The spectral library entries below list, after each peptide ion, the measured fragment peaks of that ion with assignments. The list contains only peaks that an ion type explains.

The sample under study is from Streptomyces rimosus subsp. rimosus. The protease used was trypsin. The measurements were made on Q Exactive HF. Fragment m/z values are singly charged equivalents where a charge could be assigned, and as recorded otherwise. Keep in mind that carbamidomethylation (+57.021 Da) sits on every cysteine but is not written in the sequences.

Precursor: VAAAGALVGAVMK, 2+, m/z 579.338
86.097 = 100 "L/I immonium", 115.087 = 11 "internal-AA-CO", 129.103 = 7 "y1-H2O"
143.082 = 15 "internal-AA", 143.118 = 29 "a2", 147.113 = 12 "y1"
171.113 = 49 "b2", 200.103 = 6 "internal-AAG", 228.135 = 6 "internal-VGA"
242.150 = 28 "b3", 271.140 = 10 "internal-AAAG", 278.154 = 7 "y2"
313.186 = 6 "b4", 505.281 = 19 "y5", 604.350 = 14 "y6"
717.432 = 12 "y7", 788.466 = 6 "y8", 845.493 = 27 "y9"
916.529 = 14 "y10", 987.570 = 17 "y11"
Assignment confidence: 99%

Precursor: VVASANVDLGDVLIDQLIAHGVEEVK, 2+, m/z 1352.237
199.145 = 16 "b2", 270.181 = 11 "b3", 339.203 = 14 "b4-H2O"
357.214 = 12 "b4", 410.242 = 11 "b5-H2O", 525.268 = 23 "b6-NH3"
542.295 = 29 "b6", 641.367 = 25 "b7", 660.358 = 38 "y6"
756.390 = 18 "b8", 797.417 = 52 "y7", 868.456 = 69 "y8"
981.538 = 27 "y9", 1041.524 = 13 "b11", 1094.624 = 14 "y10"
1205.651 = 20 "y11-NH3", 1222.682 = 33 "y11", 1337.709 = 55 "y12"
1450.792 = 43 "y13", 1563.876 = 60 "y14", 1662.945 = 38 "y15"
1777.970 = 24 "y16", 1834.995 = 100 "y17", 1948.081 = 38 "y18"
2045.082 = 19 "y19-H2O", 2063.117 = 40 "y19", 2162.175 = 20 "y20"
2276.220 = 31 "y21"
Assignment confidence: 99%

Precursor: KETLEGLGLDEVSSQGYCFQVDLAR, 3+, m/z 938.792
359.240 = 24 "y3", 474.269 = 22 "y4", 573.339 = 16 "y5"
701.397 = 21 "y6", 771.432 = 13 "b7", 785.392 = 26 "b15-NH3^2"
848.469 = 36 "y7", 1008.497 = 63 "y8", 1171.552 = 18 "y9"
1185.604 = 44 "b11", 1228.583 = 100 "y10", 1284.681 = 13 "b12"
1443.683 = 14 "y12", 1530.708 = 33 "y13"
Assignment confidence: 99%

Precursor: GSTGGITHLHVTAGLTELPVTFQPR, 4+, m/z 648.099
197.129 = 12 "internal-PV", 215.140 = 6 "internal-IT", 255.146 = 6 "y2-NH3"
272.173 = 9 "y2", 547.301 = 15 "y4", 573.306 = 7 "internal-PVTFQ"
747.418 = 28 "y6", 752.400 = 8 "b16^2", 844.471 = 100 "y7"
961.486 = 13 "b10", 1060.559 = 13 "b11", 1161.605 = 9 "b12"
1214.635 = 6 "b13-H2O", 1232.644 = 9 "b13", 1289.666 = 36 "b14"
1402.745 = 21 "b15", 1485.789 = 38 "b16-H2O", 1614.833 = 23 "b17-H2O"
1632.839 = 23 "b17"
Assignment confidence: 99%